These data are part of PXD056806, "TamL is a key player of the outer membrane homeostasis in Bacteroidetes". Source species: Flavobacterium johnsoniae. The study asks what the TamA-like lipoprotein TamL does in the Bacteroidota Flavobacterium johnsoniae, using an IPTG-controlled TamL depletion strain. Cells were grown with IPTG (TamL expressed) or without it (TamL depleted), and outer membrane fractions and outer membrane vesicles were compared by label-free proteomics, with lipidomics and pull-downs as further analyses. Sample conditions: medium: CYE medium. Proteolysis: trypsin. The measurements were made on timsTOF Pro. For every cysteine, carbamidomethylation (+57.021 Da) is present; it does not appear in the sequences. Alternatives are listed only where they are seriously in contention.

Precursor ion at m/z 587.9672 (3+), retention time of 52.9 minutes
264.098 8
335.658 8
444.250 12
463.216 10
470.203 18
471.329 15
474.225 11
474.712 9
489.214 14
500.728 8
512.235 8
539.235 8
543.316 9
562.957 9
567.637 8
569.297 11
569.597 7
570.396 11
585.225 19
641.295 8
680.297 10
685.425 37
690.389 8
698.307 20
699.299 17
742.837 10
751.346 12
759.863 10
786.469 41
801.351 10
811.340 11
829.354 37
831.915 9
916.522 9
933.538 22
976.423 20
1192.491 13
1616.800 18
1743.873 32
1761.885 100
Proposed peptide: GSDTHSLMFTDVKVPK, probability 99%
Modified residues: none | Elemental formula: C77H124N20O25S | Explained intensity: 63% | Bonds covered: 8 of 15 | Observed mass: 1760.880 Da
Fragment matches:
463.22: internal FTDV
471.33: y4
539.24: b10 2+
570.40: y5
585.23: b6
680.30: b7-H2O
685.43: y6
698.31: b7
751.35: b14-NH3 2+
759.86: b14 2+
786.47: y7
801.35: a8
811.34: b8-H2O
829.35: b8
916.52: y8-NH3
933.54: y8
976.42: b9
1192.49: b11
1761.89: p